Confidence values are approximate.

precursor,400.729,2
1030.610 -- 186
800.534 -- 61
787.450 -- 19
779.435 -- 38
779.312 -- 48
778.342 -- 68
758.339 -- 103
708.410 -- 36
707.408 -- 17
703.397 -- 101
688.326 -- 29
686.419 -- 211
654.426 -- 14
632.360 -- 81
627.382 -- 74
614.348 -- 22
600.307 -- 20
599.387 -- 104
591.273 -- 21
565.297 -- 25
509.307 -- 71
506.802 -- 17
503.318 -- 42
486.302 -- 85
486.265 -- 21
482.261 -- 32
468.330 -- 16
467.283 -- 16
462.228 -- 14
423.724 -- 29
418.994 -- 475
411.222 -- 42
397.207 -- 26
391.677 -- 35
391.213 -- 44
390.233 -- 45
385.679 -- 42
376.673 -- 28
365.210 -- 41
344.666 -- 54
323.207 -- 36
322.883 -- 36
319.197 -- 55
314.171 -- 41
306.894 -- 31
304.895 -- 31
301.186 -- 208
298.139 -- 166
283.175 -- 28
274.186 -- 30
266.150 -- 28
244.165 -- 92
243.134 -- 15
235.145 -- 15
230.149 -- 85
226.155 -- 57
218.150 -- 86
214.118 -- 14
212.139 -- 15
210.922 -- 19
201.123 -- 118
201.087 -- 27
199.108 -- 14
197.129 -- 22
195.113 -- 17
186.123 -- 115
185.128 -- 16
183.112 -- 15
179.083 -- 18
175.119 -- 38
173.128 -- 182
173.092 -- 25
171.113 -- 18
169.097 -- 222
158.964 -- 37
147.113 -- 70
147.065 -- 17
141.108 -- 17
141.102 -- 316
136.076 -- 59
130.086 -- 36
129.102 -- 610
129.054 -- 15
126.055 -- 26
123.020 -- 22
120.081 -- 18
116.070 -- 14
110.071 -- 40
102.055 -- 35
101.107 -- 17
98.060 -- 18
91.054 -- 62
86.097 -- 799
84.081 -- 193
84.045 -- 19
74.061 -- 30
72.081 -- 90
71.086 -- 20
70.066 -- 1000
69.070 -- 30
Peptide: PAEIATKA (confident, 99%)
Modifications: none
Chemical formula: C35H61N9O12
Theoretical neutral mass: 799.4440 Da
Explained intensity: 48%
Backbone bonds with an ion: 6 of 7
Species: Nitrososphaera viennensis
Neutral mass: 799.443 Da
Order taken from the database: K7-A8
Peaks accounted for: {"70.07": "imm P", "86.10": "imm L/I", "141.10": "a2", "169.10": "b2", "301.19": "y3-H2O", "84.08": "imm K-NH3", "298.14": "b3", "201.12": "y2-NH3", "703.40": "y7", "218.15": "y2", "230.15": "int(TK)", "632.36": "y6", "319.20": "y3", "390.23": "y4", "503.32": "y5", "411.22": "b4", "314.17": "int(AEI)", "102.06": "imm E", "482.26": "b5", "74.06": "imm T", "201.09": "int(AE)", "565.30": "b6-H2O", "173.09": "int(AT)", "614.35": "y6-H2O", "84.05": "imm E-H2O", "101.11": "imm K", "185.13": "int(IA)", "243.13": "int(EI)", "212.14": "int(TK-H2O)"}

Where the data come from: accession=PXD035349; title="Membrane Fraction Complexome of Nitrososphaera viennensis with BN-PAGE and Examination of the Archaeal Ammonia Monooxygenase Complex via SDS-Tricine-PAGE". The biological material was derived from Nitrososphaera viennensis EN76. Sample conditions: strain: EN76; material: membrane fraction; medium: freshwater medium with ammonium chloride and pyruvate; setting: continuous bioreactor culture; extract: n-dodecyl-beta-D-maltoside solubilised membrane proteins, gel bands. The protein sample was treated with trypsin for digestion. What were the spectra measured on? Q Exactive HF. Note that fragments of known charge are reported as if singly charged.